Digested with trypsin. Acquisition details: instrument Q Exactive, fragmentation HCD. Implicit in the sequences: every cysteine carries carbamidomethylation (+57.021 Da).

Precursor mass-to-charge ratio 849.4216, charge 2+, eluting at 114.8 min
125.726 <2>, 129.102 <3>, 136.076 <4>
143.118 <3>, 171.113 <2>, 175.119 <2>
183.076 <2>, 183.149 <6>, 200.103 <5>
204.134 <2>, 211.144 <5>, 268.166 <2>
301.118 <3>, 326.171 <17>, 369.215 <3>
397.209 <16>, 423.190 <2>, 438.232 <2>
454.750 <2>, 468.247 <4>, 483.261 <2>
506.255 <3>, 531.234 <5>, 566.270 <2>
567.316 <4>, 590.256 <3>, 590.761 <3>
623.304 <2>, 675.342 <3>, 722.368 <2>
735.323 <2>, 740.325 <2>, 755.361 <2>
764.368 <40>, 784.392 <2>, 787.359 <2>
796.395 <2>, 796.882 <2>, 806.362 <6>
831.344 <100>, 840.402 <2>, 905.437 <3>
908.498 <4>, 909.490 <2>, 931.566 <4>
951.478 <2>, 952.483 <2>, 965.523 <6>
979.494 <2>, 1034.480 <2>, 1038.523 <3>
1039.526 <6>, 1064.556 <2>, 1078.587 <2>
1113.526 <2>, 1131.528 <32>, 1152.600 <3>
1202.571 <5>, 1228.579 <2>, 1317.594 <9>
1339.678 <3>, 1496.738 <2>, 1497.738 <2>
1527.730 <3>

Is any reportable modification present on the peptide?
No, none to report.

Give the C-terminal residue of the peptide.
Lysine, symbol K.

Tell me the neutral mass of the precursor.
Neutral mass = 2 × (m/z − 1.00728) = 1696.829 Da.

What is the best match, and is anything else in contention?
AVPLDAPEVANDASGSGK
Confidence: 99%
Other possibilities: n/a

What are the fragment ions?
y(1)-H2O 129.102 | a(2) 143.118 | b(2) 171.113 | y(2) 204.134 | b(3) 268.166 | int(PLD) 326.171 | int(PLDA) 397.209 | y(6) 506.255 | y(12)++ 566.270 | b(6) 567.316 | int(PLDAPE) 623.304 | y(8) 735.323 | y(16)-H2O++ 755.361 | y(16)++ 764.368 | y(9) 806.362 | precursor-H2O++ 840.402 | y(10) 905.437 | y(11) 1034.480 | y(12)-H2O 1113.526 | y(12) 1131.528 | y(13) 1202.571 | y(14) 1317.594 | y(16) 1527.730